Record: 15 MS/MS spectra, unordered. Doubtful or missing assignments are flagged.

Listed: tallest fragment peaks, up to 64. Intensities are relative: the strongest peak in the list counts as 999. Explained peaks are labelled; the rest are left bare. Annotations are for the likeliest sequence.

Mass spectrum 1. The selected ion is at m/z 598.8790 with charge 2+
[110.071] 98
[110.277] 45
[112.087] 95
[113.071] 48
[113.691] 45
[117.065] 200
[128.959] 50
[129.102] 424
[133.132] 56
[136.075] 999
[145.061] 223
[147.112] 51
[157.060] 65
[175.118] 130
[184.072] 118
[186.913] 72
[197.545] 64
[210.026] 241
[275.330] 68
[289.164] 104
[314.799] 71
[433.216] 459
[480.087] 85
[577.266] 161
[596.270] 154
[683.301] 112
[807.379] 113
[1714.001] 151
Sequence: no confident match

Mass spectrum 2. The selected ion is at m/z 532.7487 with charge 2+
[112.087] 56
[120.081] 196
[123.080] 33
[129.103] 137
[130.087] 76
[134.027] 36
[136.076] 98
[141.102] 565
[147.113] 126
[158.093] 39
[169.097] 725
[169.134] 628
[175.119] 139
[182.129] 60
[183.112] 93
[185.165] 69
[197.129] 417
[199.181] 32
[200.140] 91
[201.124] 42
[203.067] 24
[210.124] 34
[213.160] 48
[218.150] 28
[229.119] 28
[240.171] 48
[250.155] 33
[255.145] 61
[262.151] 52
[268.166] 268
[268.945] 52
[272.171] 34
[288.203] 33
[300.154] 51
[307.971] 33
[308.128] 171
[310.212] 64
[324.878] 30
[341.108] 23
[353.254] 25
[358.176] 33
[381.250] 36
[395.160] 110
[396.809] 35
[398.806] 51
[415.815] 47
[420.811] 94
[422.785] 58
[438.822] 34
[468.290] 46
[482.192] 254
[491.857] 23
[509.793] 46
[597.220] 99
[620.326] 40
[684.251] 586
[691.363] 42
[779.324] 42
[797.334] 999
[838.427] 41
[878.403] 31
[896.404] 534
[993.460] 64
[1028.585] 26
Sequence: not identified

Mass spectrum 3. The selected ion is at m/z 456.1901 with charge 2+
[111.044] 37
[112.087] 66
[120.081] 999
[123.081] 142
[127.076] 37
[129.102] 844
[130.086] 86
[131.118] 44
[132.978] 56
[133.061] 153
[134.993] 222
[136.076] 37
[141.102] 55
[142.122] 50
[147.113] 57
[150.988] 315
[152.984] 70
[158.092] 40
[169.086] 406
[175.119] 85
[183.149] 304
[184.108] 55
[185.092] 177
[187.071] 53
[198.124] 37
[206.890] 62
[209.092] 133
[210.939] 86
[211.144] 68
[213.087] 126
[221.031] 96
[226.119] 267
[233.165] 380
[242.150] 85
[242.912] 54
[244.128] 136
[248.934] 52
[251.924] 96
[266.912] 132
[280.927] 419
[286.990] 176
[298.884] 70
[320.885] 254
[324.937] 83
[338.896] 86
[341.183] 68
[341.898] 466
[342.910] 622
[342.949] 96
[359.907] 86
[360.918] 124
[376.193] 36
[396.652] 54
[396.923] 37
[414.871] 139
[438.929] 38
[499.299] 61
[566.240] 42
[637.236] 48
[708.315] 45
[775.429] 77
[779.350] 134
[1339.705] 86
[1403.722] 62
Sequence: not identified

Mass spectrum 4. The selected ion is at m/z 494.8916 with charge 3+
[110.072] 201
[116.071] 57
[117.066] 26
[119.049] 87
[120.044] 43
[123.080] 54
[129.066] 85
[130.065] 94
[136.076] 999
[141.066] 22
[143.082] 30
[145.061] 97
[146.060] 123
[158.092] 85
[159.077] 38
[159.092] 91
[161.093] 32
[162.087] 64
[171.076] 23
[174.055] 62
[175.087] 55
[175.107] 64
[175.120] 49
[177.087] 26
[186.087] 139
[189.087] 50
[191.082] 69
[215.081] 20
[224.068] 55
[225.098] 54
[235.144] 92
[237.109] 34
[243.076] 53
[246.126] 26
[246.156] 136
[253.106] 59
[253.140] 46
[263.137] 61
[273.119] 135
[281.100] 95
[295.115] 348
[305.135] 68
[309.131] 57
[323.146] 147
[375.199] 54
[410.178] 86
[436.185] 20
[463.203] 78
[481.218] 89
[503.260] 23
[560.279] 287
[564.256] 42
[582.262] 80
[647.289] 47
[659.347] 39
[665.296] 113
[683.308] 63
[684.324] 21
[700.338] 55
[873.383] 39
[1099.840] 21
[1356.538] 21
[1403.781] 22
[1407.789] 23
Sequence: none found

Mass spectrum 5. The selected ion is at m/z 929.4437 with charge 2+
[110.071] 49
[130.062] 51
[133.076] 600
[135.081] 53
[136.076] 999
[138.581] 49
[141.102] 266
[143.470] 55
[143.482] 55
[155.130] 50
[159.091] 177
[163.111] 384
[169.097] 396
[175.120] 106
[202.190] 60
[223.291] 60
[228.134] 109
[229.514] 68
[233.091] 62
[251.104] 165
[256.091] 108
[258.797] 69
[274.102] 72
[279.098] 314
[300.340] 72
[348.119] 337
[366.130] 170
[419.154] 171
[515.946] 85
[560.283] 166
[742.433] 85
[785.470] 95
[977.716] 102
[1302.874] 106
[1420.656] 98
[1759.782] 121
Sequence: none found

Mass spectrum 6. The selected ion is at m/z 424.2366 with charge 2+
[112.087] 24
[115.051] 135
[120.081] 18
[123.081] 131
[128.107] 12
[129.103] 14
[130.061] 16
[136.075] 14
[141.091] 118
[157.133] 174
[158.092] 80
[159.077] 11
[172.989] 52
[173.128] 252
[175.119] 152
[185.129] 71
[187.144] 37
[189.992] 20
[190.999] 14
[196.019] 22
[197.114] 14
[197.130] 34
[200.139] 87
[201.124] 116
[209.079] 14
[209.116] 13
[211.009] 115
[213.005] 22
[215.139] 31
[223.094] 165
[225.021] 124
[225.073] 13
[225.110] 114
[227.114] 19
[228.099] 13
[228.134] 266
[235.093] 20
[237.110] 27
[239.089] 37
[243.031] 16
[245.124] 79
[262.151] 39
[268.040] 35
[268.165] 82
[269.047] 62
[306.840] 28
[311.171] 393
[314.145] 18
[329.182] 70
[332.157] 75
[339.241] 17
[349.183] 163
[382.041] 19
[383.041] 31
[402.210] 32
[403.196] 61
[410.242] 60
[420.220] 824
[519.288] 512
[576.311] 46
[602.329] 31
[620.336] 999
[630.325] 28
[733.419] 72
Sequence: no peptide assigned

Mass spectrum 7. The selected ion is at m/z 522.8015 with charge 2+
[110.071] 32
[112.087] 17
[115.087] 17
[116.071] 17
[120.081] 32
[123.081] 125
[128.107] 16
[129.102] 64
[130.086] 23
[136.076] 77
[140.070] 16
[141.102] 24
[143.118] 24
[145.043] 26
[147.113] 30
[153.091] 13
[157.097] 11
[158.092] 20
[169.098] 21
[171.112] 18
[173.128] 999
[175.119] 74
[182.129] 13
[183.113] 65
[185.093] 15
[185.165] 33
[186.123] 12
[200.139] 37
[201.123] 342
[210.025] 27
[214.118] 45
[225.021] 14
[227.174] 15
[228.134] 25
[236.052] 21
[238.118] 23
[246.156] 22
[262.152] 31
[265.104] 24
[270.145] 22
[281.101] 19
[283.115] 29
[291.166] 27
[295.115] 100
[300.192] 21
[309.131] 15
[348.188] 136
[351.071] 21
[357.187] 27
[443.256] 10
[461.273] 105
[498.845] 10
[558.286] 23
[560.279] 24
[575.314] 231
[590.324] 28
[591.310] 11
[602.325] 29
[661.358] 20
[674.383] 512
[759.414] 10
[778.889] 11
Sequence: unassigned

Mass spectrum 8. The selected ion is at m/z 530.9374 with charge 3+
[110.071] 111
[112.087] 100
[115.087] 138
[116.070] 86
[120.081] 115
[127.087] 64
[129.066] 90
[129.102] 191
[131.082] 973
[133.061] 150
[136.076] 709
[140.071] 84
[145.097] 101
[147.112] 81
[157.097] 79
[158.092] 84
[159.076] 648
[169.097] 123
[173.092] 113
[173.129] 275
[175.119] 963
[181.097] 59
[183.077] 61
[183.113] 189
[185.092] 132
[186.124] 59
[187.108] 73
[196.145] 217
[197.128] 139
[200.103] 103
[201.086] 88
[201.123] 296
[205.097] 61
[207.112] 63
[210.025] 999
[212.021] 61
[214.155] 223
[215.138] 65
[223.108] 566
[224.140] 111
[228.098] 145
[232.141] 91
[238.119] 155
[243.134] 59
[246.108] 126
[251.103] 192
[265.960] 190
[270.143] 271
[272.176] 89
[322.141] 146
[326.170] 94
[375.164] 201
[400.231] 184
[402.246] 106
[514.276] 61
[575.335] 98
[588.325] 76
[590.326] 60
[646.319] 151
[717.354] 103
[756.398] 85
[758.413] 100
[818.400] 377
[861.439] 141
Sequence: no peptide assigned

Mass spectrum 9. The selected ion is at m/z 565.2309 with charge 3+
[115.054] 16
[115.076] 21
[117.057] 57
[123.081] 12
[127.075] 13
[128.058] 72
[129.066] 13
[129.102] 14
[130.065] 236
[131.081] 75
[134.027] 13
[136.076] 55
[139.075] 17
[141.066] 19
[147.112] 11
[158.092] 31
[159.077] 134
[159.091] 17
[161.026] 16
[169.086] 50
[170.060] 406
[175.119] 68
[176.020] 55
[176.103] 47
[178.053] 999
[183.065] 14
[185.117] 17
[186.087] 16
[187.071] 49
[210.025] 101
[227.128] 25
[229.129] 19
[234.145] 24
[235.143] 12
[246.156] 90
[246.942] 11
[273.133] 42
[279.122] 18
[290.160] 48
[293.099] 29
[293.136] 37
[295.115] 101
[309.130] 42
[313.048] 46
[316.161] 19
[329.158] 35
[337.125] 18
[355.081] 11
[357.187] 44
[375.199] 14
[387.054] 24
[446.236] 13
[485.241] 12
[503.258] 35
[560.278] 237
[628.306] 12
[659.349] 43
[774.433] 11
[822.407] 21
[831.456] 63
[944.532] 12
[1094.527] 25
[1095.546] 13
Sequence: unidentified

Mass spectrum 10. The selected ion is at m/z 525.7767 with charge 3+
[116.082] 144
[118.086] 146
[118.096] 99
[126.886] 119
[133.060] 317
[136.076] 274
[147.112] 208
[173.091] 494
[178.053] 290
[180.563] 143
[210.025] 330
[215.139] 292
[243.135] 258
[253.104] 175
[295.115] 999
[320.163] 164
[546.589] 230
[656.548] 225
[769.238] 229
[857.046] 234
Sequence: no reliable match

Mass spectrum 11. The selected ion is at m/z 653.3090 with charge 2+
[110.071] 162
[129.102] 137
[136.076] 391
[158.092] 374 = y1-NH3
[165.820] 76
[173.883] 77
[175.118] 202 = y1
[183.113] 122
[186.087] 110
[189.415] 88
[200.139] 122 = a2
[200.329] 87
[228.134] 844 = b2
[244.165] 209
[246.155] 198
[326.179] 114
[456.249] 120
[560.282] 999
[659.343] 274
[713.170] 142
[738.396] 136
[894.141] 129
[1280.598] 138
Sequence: NLC(+57.02)RNPNFDR
P(correct): 0.40
Alternative assignments: none

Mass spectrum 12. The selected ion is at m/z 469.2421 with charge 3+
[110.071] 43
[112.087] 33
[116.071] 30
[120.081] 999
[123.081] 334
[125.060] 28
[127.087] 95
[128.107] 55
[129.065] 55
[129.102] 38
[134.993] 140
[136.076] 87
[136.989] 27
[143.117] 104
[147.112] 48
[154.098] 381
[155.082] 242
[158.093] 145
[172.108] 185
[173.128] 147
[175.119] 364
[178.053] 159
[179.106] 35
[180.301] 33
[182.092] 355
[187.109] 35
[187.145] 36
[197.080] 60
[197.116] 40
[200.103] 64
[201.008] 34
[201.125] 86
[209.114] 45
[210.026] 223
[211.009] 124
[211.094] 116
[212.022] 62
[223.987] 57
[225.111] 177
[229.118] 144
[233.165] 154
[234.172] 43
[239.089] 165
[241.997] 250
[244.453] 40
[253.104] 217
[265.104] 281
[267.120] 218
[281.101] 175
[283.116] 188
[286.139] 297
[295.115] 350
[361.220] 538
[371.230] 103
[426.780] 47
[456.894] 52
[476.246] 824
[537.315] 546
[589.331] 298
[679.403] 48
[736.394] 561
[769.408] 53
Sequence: no peptide assigned

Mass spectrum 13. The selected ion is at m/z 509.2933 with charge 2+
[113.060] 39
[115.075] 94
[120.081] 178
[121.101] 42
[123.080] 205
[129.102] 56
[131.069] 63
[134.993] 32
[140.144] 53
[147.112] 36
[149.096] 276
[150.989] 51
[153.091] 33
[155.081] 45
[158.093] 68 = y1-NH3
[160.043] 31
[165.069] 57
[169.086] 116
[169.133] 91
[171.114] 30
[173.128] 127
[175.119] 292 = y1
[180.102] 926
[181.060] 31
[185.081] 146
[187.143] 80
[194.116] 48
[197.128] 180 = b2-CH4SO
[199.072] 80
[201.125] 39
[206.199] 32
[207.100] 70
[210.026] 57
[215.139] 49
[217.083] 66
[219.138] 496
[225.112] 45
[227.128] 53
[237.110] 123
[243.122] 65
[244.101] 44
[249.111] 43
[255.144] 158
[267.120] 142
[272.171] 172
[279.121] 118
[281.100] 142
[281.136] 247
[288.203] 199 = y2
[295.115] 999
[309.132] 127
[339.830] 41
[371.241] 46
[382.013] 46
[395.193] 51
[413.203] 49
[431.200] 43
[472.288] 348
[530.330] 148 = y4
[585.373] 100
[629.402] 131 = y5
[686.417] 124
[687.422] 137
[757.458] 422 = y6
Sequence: LM(+15.99)QVLELR
P(correct): 0.85
Alternative assignments: none
Elemental formula: C44H80N12O13S | Organism: Synechococcus elongatus

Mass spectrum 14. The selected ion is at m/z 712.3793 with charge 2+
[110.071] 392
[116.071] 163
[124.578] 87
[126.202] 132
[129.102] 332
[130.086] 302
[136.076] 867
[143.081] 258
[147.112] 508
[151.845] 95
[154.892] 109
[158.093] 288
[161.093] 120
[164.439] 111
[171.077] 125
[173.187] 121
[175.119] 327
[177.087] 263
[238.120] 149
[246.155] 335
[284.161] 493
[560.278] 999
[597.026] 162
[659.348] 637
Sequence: unknown

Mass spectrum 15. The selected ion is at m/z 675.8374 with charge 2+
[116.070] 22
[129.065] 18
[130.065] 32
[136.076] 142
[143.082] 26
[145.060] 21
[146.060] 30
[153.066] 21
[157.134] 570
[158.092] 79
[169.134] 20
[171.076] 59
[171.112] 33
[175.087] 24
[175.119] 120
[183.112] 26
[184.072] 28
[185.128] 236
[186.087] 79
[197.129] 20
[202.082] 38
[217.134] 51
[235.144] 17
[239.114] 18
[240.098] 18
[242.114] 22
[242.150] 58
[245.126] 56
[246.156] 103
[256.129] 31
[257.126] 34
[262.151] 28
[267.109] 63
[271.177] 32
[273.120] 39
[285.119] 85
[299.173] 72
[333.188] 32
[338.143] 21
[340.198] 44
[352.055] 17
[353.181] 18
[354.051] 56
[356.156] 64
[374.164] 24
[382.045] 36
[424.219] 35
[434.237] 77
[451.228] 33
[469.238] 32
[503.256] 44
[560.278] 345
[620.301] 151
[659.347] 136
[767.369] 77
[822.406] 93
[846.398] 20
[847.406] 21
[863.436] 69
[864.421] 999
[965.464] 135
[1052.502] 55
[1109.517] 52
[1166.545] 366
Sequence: no peptide assigned

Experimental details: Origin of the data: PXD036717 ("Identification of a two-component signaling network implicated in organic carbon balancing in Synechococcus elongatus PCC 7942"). Species sampled: Synechococcus elongatus PCC 7942 = FACHB-805. APEX2 proximity labeling with biotin phenol and H2O2, streptavidin enrichment, SDS-PAGE, in-gel trypsin digestion; nanoLC C18 with Easy-nLC 1000, Q Exactive, top-15 DDA with HCD. Enzyme used for proteolysis: trypsin. Mass spectrometer used: Q Exactive. Processing: isotope clusters collapsed and converted to charge 1; other peaks left as measured.